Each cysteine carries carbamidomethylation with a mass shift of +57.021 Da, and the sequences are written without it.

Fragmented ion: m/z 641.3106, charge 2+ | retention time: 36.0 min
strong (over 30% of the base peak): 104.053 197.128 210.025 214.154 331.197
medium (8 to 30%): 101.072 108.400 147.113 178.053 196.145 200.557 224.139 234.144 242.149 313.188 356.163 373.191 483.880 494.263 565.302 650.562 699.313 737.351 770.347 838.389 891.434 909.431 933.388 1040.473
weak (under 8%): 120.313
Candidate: QLMATGDAYPSK (near certain)
Modifications: none | Monoisotopic mass: 1280.6071 Da | Mass error: -0.3 ppm | Share of listed intensity explained: 76% | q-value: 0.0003
Peak annotations: 101.072 is a1 | 104.053 is imm(M) | 147.113 is y1 | 214.154 is a2 | 224.139 is b2-H2O | 234.144 is y2 | 242.149 is b2 | 313.188 is y3-H2O | 331.197 is y3 | 356.163 is b3-NH3 | 373.191 is b3 | 494.263 is y4 | 565.302 is y5 | 699.313 is b7-H2O | 737.351 is y7 | 770.347 is b8-H2O | 838.389 is y8 | 891.434 is y9-H2O | 909.431 is y9 | 1040.473 is y10

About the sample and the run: Digestion: trypsin. The fragmentation method was HCD, and the measurements were made on Q Exactive.